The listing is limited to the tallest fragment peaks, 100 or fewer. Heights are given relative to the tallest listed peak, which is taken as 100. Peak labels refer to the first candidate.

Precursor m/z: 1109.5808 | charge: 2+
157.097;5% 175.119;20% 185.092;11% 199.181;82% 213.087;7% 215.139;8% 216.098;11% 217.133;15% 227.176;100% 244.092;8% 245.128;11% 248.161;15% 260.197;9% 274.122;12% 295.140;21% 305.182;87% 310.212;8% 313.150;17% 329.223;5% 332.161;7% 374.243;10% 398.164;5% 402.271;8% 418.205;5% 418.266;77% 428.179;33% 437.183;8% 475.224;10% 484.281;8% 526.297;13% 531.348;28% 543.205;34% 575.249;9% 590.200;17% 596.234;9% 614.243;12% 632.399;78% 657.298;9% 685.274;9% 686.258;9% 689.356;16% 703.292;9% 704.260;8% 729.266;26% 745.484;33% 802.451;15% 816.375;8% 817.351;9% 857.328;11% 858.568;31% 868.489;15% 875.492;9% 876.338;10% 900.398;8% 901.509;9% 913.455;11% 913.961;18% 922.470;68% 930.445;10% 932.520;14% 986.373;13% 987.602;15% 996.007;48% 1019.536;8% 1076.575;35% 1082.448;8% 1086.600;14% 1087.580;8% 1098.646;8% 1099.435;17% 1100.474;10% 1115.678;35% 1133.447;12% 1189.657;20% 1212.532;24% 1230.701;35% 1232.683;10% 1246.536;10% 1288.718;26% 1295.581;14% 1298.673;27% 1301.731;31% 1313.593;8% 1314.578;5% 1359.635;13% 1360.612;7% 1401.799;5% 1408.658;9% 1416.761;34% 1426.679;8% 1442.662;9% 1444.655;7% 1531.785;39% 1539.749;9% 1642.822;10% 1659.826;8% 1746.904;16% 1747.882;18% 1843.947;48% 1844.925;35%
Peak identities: [(248.161, "y2 +TK"), (305.182, "y3 +G"), (418.266, "y4 +I"), (531.348, "y5 +I"), (632.399, "y6 +T"), (745.484, "y7 +I"), (858.568, "y8 +L"), (987.602, "y9 +E"), (1115.678, "y10 +Q"), (1230.701, "y11 +D"), (1301.731, "y12 +A"), (1416.761, "y13 +D"), (1531.785, "y14 +D"), (1659.826, "y15 +Q"), (1746.904, "y16 +S"), (1843.947, "y17 +P"), (922.470, "y17++"), (996.007, "y18++ +F"), (227.176, "b2 +II"), (374.243, "b3 +F"), (1098.646, "y10-NH3"), (1642.822, "y15-NH3"), (913.455, "y17-H2O++"), (913.961, "y17-NH3++"), (199.181, "a2"), (157.097, "int. PS-CO"), (185.092, "int. PS"), (215.139, "int. IT"), (216.098, "int. SQ"), (217.133, "int. FP-CO"), (244.092, "int. QD"), (245.128, "int. FP"), (295.140, "int. PSQ-H2O"), (313.150, "int. PSQ"), (332.161, "int. FPS"), (428.179, "int. PSQD"), (484.281, "int. QELI"), (543.205, "int. PSQDD"), (614.243, "int. PSQDDA")]
Peptide call: IIFPSQDDADQELITIIGTK with an M+1 precursor
Posterior probability: 0.90
Formula: C99H161N23O34
Explained intensity: 61%
Protein match: K Homology domain-containing protein (DPMN_129122, A0A9D4H8G3)

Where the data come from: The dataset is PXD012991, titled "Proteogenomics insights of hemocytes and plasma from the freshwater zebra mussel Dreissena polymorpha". The sample analysed here came from Dreissena polymorpha. Digestion was done with trypsin. Acquisition instrument: Q Exactive.